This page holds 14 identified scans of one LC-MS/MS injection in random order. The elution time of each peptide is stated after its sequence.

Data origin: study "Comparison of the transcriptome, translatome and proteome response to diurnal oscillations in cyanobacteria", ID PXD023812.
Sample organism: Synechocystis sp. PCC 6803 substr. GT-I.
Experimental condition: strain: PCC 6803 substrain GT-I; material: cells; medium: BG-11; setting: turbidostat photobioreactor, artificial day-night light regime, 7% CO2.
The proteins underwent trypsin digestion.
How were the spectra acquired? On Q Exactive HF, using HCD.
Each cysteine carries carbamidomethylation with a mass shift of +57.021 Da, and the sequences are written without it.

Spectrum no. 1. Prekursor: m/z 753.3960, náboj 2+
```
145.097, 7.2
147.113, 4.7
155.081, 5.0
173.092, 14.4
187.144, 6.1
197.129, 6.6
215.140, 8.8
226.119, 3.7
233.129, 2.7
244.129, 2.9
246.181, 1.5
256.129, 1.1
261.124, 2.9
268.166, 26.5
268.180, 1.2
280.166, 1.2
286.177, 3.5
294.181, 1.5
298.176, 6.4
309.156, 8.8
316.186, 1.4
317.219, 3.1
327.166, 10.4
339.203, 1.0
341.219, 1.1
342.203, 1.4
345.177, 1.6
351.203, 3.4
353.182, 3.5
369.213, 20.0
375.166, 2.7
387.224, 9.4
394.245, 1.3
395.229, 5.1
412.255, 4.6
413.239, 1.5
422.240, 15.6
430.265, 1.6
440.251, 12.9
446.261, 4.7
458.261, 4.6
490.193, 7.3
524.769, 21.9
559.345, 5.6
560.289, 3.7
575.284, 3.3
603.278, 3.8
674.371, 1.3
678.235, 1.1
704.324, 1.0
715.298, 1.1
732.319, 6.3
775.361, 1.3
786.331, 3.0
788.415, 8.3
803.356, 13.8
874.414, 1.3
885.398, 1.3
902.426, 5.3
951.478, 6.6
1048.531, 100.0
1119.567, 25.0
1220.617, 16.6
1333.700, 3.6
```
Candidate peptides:
#1 ATLTAPYNDLEAVK - 0.99
Ion assignments: 145.097 a2, 147.113 y1, 155.081 b2-H2O, 173.092 b2, 187.144 int(TL-CO), 197.129 int(TL-H2O), 215.140 int(TL), 233.129 int(PY-CO), 246.181 y2, 261.124 int(PY), 268.166 b3-H2O, 286.177 b3, 298.176 int(TLT-H2O), 316.186 int(TLT), 317.219 y3, 369.213 b4-H2O, 375.166 int(PYN), 387.224 b4, 413.239 int(LEAV), 430.265 a5, 440.251 b5-H2O, 446.261 y4, 458.261 b5, 490.193 int(PYND), 524.769 y9++, 559.345 y5, 560.289 y10++, 603.278 int(PYNDL), 674.371 y6, 732.319 int(PYNDLE), 788.415 y7, 951.478 y8, 1048.531 y9, 1119.567 y10, 1220.617 y11, 1333.700 y12
Eluted at 42.0 min

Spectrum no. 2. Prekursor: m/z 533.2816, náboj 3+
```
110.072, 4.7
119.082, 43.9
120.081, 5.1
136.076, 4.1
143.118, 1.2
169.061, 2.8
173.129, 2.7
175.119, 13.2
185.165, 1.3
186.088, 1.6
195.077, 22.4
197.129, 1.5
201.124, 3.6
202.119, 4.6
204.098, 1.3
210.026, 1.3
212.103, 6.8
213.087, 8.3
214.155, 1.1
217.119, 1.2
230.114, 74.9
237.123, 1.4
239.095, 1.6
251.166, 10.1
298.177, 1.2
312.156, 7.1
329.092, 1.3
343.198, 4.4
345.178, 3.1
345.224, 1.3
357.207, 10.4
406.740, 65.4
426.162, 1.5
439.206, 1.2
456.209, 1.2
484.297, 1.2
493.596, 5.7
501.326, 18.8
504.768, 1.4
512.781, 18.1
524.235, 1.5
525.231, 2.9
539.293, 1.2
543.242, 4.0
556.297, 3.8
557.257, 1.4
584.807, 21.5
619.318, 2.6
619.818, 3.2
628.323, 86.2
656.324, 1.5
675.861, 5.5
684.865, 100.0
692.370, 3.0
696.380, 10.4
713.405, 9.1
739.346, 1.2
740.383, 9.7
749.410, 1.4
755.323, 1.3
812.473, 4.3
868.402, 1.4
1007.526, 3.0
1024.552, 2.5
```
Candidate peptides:
#1 TQISGSPDVPDLGRR - 0.99
Ion assignments: 173.129 int(IS-CO), 175.119 y1, 197.129 int(VP), 201.124 int(IS), 202.119 a2, 212.103 b2-H2O, 213.087 b2-NH3, 230.114 b2, 251.166 y4++, 312.156 int(PDV), 343.198 b3, 345.178 int(ISGS), 357.207 y6++, 406.740 y7++, 484.297 y4-NH3, 501.326 y4, 512.781 y9++, 524.235 int(PDVPD), 539.293 int(PDLGR), 556.297 y10++, 557.257 b6-NH3, 584.807 y11++, 619.318 y12-H2O++, 619.818 y12-H2O++ M+1, 628.323 y12++, 675.861 y13-H2O++, 684.865 y13++, 696.380 y6-NH3, 713.405 y6, 740.383 y14-NH3++, 812.473 y7, 868.402 b9-NH3, 1007.526 y9-NH3, 1024.552 y9
Eluted at 30.8 min

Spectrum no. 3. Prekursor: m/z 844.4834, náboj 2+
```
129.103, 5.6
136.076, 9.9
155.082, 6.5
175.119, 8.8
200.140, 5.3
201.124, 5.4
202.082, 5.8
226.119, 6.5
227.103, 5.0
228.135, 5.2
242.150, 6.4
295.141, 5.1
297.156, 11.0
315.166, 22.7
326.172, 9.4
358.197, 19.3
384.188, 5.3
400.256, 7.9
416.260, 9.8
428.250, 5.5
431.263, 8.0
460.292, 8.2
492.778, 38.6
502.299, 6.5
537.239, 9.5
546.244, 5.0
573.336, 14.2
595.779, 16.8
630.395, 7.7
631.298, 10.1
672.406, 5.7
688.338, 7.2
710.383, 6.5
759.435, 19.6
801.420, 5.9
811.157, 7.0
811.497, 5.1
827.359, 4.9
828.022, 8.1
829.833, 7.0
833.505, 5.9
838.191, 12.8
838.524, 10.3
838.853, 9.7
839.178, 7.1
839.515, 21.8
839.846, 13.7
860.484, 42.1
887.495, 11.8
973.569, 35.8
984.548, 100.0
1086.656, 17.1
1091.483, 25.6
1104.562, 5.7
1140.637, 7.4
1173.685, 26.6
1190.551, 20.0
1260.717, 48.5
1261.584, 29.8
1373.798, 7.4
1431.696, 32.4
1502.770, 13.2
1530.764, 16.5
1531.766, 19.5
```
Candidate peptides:
#1 ISNLSSLLTETLGAIR - 0.99
Ion assignments: 175.119 y1, 201.124 b2, 242.150 int(LGA), 297.156 b3-H2O, 315.166 b3, 400.256 a4, 416.260 y4, 428.250 b4, 630.395 y6, 759.435 y7, 860.484 y8, 973.569 y9, 1086.656 y10, 1173.685 y11, 1260.717 y12, 1373.798 y13
Eluted at 68.3 min

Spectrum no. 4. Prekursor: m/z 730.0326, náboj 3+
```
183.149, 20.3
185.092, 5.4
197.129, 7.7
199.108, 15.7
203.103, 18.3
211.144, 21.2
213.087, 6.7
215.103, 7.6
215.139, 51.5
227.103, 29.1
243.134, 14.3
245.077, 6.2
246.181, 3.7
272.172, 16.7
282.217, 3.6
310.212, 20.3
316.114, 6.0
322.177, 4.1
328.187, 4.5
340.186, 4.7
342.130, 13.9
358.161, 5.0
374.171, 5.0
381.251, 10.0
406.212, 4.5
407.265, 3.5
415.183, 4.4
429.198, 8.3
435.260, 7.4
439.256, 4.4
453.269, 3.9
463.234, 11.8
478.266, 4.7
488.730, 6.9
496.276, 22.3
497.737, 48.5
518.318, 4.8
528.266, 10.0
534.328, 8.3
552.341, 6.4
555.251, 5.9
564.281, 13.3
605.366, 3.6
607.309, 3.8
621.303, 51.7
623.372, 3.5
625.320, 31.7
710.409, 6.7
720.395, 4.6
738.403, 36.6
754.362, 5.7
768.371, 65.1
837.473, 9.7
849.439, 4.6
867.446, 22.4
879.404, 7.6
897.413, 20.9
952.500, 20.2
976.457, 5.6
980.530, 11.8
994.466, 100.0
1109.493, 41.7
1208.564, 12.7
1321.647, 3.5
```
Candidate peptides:
#1 EIPIVADELVDPEFGTGCVK - 0.99
Ion assignments: 183.149 int(IP-CO), 185.092 int(DP-CO), 199.108 int(PE-CO), 211.144 int(IP), 213.087 int(DP), 215.103 int(VD), 215.139 a2, 227.103 int(PE), 243.134 b2, 245.077 int(DE), 246.181 y2, 310.212 int(PIV), 316.114 int(ADE), 322.177 b3-H2O, 328.187 int(LVD), 340.186 b3, 342.130 int(DPE), 358.161 int(DEL), 374.171 int(PEF), 381.251 int(PIVA), 406.212 y3, 415.183 int(VADE), 429.198 int(ADEL), 435.260 b4-H2O, 453.269 b4, 463.234 y4, 488.730 y9-H2O++, 496.276 int(PIVAD), 497.737 y9++, 534.328 b5-H2O, 552.341 b5, 555.251 y10++, 564.281 y5, 605.366 b6-H2O, 621.303 y6, 623.372 b6, 625.320 int(PIVADE), 710.409 a7, 720.395 b7-H2O, 738.403 b7, 768.371 y7, 849.439 b8-H2O, 867.446 b8, 879.404 y8-H2O, 897.413 y8, 976.457 y9-H2O, 980.530 b9, 994.466 y9, 1109.493 y10, 1208.564 y11, 1321.647 y12
Eluted at 60.3 min

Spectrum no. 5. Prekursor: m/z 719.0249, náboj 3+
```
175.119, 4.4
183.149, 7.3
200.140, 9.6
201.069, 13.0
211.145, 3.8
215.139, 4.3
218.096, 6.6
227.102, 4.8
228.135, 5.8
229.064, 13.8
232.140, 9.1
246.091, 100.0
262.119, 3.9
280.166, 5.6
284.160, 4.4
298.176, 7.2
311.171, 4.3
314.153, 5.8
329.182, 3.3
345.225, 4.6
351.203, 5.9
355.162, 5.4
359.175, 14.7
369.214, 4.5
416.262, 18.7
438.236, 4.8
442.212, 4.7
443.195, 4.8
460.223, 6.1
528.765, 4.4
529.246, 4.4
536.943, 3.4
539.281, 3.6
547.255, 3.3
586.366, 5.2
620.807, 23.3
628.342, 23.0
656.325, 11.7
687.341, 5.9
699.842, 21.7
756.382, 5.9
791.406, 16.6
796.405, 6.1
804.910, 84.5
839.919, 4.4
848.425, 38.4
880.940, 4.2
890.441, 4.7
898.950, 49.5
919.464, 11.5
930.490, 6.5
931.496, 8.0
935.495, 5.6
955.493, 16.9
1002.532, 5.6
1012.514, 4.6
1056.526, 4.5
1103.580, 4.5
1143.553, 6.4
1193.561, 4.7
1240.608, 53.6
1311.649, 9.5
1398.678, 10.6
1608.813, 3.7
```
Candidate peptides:
#1 MNITSPLSAPSHQYPDALGR - 0.99
Ion assignments: 175.119 y1, 183.149 int(PL-CO), 200.140 int(NI-CO), 211.145 int(PL), 215.139 int(IT), 218.096 a2, 228.135 int(NI), 229.064 b2-NH3, 232.140 y2, 246.091 b2, 280.166 int(SPL-H2O), 298.176 int(SPL), 311.171 int(NIT-H2O), 329.182 int(NIT), 345.225 y3, 359.175 b3, 369.214 int(PLSA), 416.262 y4, 442.212 b4-H2O, 443.195 b4-NH3, 460.223 b4, 528.765 y9++, 529.246 b5-H2O, 547.255 b5, 620.807 y11++, 628.342 y6, 656.325 y12++, 699.842 y13++, 756.382 y14++, 791.406 y7, 796.405 y15-NH3++, 804.910 y15++, 839.919 y16-NH3++, 848.425 y16++, 890.441 y17-NH3++, 898.950 y17++, 919.464 y8, 955.493 y18++, 1012.514 b10, 1056.526 y9, 1143.553 y10, 1240.608 y11, 1311.649 y12, 1398.678 y13, 1608.813 y15
Eluted at 41.5 min

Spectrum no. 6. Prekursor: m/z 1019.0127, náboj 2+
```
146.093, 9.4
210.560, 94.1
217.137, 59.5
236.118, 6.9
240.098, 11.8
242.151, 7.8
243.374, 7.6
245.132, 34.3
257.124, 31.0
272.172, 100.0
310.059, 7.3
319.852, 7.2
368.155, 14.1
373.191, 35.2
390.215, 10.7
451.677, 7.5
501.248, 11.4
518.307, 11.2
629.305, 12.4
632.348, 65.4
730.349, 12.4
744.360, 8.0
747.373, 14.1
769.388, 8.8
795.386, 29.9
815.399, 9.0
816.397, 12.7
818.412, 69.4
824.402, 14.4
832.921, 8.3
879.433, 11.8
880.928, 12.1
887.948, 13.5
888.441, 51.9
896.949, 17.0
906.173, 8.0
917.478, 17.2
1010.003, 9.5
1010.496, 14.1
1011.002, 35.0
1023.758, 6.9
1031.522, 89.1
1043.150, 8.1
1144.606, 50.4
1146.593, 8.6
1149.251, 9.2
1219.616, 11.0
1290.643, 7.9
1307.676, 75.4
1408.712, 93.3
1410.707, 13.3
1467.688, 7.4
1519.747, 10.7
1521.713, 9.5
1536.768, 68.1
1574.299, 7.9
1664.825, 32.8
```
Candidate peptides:
#1 MIQQQTYLNVADNSGARK - 0.99
Ion assignments: 217.137 a2, 242.151 int(IQ), 245.132 b2, 257.124 int(QQ), 373.191 b3, 501.248 b4, 518.307 y5, 629.305 b5, 632.348 y6, 730.349 b6, 747.373 y7, 818.412 y8, 824.402 y15-NH3++, 832.921 y15++, 887.948 y16-H2O++, 888.441 y16-NH3++, 896.949 y16++, 917.478 y9, 1010.003 p-H2O++, 1010.496 p-NH3++, 1031.522 y10, 1144.606 y11, 1219.616 b10, 1290.643 b11, 1307.676 y12, 1408.712 y13, 1536.768 y14, 1664.825 y15
Eluted at 30.4 min

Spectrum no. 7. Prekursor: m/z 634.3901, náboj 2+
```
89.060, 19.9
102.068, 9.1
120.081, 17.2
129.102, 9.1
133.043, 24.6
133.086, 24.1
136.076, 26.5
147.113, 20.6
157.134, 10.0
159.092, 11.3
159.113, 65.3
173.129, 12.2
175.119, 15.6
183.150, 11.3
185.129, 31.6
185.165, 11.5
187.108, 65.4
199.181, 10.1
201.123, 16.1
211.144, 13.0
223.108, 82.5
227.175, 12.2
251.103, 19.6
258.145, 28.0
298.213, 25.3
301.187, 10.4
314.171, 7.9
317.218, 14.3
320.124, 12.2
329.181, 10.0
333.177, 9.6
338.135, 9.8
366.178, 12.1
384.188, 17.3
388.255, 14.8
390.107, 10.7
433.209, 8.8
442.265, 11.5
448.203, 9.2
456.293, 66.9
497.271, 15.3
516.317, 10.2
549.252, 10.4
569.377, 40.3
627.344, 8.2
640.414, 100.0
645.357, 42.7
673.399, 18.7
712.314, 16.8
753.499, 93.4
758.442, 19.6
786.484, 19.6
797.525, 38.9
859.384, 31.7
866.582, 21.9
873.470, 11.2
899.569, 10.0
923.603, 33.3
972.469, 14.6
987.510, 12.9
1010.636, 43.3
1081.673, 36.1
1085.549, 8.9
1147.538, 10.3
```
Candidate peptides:
#1 SVASGLLAIPIAR - 0.99
Ion assignments: 157.134 int(LA-CO), 159.113 a2, 175.119 y1, 183.150 int(IP-CO), 185.129 int(LA), 187.108 b2, 199.181 int(LL-CO), 211.144 int(IP), 227.175 int(LL), 258.145 b3, 298.213 int(LLA), 329.181 int(ASGL), 384.188 b5-H2O, 456.293 y4, 497.271 b6-H2O, 569.377 y5, 640.414 y6, 753.499 y7, 866.582 y8, 923.603 y9, 1010.636 y10, 1081.673 y11
Eluted at 54.0 min

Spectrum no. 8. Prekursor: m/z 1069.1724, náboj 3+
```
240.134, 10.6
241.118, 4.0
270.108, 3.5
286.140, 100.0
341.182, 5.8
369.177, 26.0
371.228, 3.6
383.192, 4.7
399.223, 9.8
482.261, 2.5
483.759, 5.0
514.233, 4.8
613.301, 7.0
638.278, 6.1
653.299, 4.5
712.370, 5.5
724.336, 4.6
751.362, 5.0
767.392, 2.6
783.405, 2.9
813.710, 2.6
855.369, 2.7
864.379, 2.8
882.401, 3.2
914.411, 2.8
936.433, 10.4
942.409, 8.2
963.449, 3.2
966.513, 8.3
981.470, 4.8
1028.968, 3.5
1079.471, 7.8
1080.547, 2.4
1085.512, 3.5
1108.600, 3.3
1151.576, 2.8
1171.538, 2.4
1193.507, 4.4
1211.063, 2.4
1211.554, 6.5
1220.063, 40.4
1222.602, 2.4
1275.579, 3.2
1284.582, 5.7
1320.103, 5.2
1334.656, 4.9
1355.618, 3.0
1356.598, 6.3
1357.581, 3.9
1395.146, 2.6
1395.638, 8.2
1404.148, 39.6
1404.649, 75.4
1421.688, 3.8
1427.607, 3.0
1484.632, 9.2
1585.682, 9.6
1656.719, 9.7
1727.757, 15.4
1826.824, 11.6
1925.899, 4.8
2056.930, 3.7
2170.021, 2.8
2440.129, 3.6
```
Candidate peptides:
#1 DVALPAAEPGDIMVVAATGAYNHSMASNYNR - 0.99
Ion assignments: 240.134 int(PAA), 270.108 int(PGD), 286.140 b3, 369.177 int(PAAE), 371.228 a4, 383.192 int(PGDI), 399.223 b4, 514.233 int(PGDIM), 613.301 int(PGDIMV), 653.299 y5, 724.336 y6, 767.392 b8, 864.379 y16++, 942.409 y8, 963.449 y18++, 1028.968 y19++, 1079.471 y9, 1085.512 y20++, 1171.538 y22++, 1193.507 y10, 1211.063 y23-H2O++, 1211.554 y23-NH3++, 1220.063 y23++, 1275.579 y24-H2O++, 1284.582 y24++, 1320.103 y25++, 1355.618 y26++, 1395.146 y27-H2O++, 1395.638 y27-NH3++, 1404.148 y27++, 1404.649 y27++ M+1, 1427.607 y12, 1484.632 y13, 1585.682 y14, 1656.719 y15, 1727.757 y16, 1826.824 y17, 1925.899 y18, 2056.930 y19, 2170.021 y20
Eluted at 57.4 min

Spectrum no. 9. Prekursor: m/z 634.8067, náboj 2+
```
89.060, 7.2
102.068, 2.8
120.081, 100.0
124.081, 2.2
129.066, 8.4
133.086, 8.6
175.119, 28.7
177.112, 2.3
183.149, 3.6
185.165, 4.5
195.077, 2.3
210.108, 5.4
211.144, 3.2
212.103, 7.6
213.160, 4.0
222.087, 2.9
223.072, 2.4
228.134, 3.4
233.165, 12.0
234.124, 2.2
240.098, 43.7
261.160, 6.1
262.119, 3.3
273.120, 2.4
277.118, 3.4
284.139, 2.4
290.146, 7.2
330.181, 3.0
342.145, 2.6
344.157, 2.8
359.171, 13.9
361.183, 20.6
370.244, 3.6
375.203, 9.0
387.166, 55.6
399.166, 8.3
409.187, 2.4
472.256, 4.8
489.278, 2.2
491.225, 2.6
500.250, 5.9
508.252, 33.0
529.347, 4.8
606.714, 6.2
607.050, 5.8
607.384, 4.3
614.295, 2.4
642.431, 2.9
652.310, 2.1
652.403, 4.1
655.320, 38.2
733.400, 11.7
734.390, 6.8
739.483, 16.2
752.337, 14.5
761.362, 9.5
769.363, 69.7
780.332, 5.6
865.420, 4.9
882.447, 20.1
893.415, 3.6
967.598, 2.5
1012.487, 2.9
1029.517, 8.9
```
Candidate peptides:
#1 (pyro)-QQFLNFFADR - 0.99
Ion assignments: 120.081 immonium F, 175.119 y1, 212.103 a2, 222.087 b2-H2O, 223.072 b2-NH3, 228.134 int(LN), 233.165 int(FL-CO), 234.124 int(NF-CO), 240.098 b2, 261.160 int(FL), 262.119 int(NF), 273.120 y2-NH3, 290.146 y2, 344.157 y3-NH3, 359.171 a3, 361.183 y3, 375.203 int(FLN), 387.166 b3, 409.187 int(NFF), 472.256 a4, 491.225 y4-NH3, 500.250 b4, 508.252 y4, 614.295 b5, 655.320 y5, 752.337 y6-NH3, 761.362 b6, 769.363 y6, 865.420 y7-NH3, 882.447 y7, 1012.487 y8-NH3, 1029.517 y8
Eluted at 71.8 min

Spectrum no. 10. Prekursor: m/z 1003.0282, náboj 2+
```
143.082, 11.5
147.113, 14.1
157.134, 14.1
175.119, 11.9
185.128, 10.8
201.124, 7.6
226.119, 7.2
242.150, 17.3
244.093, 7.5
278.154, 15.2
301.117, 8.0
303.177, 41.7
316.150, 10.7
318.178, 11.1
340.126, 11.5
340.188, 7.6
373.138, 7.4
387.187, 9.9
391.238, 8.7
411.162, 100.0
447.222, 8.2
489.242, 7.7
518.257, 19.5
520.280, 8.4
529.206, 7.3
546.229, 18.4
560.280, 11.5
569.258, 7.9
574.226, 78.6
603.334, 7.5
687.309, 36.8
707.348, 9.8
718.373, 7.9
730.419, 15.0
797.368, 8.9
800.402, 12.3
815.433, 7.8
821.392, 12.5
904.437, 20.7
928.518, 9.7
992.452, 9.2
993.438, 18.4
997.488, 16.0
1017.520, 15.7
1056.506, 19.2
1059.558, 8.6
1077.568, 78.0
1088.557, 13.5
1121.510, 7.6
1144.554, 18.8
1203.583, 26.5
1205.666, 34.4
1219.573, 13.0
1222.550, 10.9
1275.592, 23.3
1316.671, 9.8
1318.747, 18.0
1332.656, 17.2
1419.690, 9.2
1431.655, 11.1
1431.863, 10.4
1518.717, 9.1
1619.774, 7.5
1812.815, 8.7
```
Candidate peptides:
#1 (pyro)-QGGNAYLIKPYSPIELMK - 0.99
Ion assignments: 147.113 y1, 278.154 y2, 340.126 b4, 340.188 int(PIE), 391.238 y3, 411.162 b5, 520.280 y4, 546.229 a6, 574.226 b6, 603.334 y10++, 687.309 b7, 730.419 y6, 800.402 b8, 1059.558 y9-H2O, 1077.568 y9, 1205.666 y10, 1318.747 y11
Eluted at 56.9 min

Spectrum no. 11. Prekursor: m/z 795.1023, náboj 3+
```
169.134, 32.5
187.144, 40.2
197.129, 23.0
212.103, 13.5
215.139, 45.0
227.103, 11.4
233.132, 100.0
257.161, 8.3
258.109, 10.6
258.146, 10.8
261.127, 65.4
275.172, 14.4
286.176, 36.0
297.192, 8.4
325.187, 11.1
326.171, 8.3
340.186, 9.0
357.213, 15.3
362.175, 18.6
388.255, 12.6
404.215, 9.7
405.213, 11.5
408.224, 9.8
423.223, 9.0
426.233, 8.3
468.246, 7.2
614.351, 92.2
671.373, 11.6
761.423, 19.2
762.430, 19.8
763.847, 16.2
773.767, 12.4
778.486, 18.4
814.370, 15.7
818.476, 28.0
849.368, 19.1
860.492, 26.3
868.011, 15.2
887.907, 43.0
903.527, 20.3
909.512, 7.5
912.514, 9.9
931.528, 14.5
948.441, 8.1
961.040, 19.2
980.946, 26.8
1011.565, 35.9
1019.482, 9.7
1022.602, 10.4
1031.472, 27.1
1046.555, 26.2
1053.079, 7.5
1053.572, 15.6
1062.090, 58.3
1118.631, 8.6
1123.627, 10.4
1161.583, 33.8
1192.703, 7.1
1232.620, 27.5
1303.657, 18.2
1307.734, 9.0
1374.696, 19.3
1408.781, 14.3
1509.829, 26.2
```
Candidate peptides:
#1 M(ox)LTTDAVLTVLRPVQDPELQK - 0.99
Ion assignments: 187.144 int(LT-CO), 197.129 b2-CH4SO, 215.139 int(LT), 227.103 int(PE), 233.132 a2, 257.161 y2-H2O, 258.146 y2-NH3, 261.127 b2, 275.172 y2, 325.187 int(PVQ), 340.186 int(PEL), 362.175 b3, 388.255 y3, 468.246 int(PELQ), 614.351 y5, 773.767 p-CH4SO+++, 818.476 y14++, 868.011 y15++, 903.527 y16++, 961.040 y17++, 1011.565 y18++, 1046.555 b19-NH3++, 1053.079 y19-H2O++, 1053.572 y19-H2O++ M+1, 1062.090 y19++, 1118.631 y20++, 1509.829 b14-NH3
Eluted at 53.0 min

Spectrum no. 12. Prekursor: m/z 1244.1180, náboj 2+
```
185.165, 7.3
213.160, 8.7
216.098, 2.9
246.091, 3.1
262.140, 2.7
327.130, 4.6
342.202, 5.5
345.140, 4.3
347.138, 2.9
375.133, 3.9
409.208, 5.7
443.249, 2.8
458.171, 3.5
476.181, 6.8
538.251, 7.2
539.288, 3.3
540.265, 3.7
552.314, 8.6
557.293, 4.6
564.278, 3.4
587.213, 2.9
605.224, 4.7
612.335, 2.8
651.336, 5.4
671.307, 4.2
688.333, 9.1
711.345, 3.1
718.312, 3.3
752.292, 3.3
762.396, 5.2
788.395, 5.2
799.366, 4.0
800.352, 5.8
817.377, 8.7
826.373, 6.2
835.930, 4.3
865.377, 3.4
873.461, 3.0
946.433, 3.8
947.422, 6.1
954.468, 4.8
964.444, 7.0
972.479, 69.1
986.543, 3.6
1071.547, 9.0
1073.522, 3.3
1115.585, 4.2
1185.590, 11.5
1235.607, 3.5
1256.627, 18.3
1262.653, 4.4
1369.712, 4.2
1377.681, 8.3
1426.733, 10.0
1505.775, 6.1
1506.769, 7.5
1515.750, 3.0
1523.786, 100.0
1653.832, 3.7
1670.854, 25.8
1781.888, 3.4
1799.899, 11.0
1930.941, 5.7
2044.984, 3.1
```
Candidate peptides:
#1 LVETNMEFPGLANVPSHLEFDK - 0.99
Ion assignments: 185.165 a2, 213.160 b2, 216.098 int(TN), 246.091 int(NM), 262.140 y2, 327.130 int(ETN-H2O), 342.202 b3, 345.140 int(ETN), 347.138 int(TNM), 375.133 int(NME), 409.208 y3, 443.249 b4, 476.181 int(ETNM), 538.251 y4, 539.288 b5-H2O, 540.265 b5-NH3, 552.314 int(PGLANV), 557.293 b5, 564.278 int(PSHLE), 651.336 y5, 671.307 b6-NH3, 688.333 b6, 711.345 int(PSHLEF), 762.396 y14++, 788.395 y6, 799.366 b7-H2O, 800.352 b7-NH3, 817.377 b7, 835.930 y15++, 946.433 b8-H2O, 947.422 b8-NH3, 954.468 y8-H2O, 964.444 b8, 972.479 y8, 1071.547 y9, 1073.522 y19++, 1185.590 y10, 1235.607 p-NH3++, 1256.627 y11, 1369.712 y12, 1426.733 y13, 1505.775 y14-H2O, 1506.769 y14-NH3, 1515.750 b14, 1523.786 y14, 1653.832 y15-NH3, 1670.854 y15, 1781.888 y16-H2O, 1799.899 y16, 1930.941 y17, 2044.984 y18
Eluted at 54.6 min

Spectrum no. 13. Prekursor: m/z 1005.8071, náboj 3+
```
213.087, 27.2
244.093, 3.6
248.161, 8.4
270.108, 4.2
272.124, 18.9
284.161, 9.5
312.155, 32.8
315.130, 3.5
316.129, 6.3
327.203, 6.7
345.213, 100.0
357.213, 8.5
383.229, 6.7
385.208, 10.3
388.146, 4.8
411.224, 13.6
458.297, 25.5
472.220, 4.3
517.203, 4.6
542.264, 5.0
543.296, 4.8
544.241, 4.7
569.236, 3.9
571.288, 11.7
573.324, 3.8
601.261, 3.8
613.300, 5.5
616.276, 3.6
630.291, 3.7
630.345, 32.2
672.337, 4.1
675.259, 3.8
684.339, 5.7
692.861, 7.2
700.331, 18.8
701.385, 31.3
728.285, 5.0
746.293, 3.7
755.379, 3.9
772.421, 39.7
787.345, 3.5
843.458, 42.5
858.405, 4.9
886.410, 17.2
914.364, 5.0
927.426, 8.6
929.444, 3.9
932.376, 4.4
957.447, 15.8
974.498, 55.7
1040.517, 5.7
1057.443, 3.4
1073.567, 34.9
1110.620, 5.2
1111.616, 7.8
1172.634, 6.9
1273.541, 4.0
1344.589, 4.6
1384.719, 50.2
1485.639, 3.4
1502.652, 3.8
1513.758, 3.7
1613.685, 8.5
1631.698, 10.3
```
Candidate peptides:
#1 GVDIWEWASNDAGTEPDVVMAAAGDIPTK - 0.99
Ion assignments: 213.087 int(PD), 244.093 int(DAG), 248.161 y2, 272.124 b3, 312.155 int(PDV), 315.130 int(AAGD), 316.129 int(WE), 327.203 y3-H2O, 345.213 y3, 357.213 a4, 385.208 b4, 388.146 int(ASND), 411.224 int(PDVV), 458.297 y4, 542.264 int(PDVVM), 543.296 a5, 544.241 int(DIWE), 571.288 b5, 573.324 y5, 613.300 int(PDVVMA), 630.345 y6, 672.337 a6, 692.861 y14++, 700.331 b6, 701.385 y7, 772.421 y8, 843.458 y9, 886.410 b7, 929.444 y19++, 957.447 b8, 974.498 y10, 1073.567 y11, 1172.634 y12, 1273.541 b11, 1344.589 b12, 1384.719 y14, 1485.639 b14-NH3, 1502.652 b14, 1513.758 y15, 1613.685 b15-H2O, 1631.698 b15
Eluted at 67.0 min

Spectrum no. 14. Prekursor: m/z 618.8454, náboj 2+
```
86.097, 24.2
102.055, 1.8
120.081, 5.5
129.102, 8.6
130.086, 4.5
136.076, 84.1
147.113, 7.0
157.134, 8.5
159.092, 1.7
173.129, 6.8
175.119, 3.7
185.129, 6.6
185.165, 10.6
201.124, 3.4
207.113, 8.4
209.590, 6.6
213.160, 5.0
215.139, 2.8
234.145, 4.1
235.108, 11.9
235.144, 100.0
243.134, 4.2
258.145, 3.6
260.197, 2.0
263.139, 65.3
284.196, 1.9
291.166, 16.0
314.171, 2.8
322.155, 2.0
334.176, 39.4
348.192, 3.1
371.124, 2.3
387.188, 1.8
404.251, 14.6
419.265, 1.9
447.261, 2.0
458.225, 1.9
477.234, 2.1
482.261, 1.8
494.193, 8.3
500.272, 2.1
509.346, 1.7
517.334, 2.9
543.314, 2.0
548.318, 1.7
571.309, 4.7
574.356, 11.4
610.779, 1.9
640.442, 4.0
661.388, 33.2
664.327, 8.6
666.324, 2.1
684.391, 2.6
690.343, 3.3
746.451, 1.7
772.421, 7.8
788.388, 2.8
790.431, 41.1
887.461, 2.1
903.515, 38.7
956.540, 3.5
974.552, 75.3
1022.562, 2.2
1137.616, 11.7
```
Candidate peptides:
#1 VYALESGLLGSK - 0.99
Ion assignments: 86.097 immonium L/I, 102.055 immonium E, 129.102 y1-H2O, 130.086 y1-NH3, 136.076 immonium Y, 147.113 y1, 157.134 int(AL-CO), 185.129 int(AL), 207.113 int(YA-CO), 215.139 int(LE-CO), 234.145 y2, 235.108 int(YA), 235.144 a2, 243.134 int(LE), 258.145 int(SGL), 263.139 b2, 284.196 int(GLL), 291.166 y3, 314.171 int(ALE), 334.176 b3, 348.192 int(YAL), 387.188 int(LESG), 404.251 y4, 419.265 a4, 447.261 b4, 477.234 int(YALE), 517.334 y5, 574.356 y6, 661.388 y7, 772.421 y8-H2O, 790.431 y8, 903.515 y9, 956.540 y10-H2O, 974.552 y10, 1137.616 y11
Eluted at 44.7 min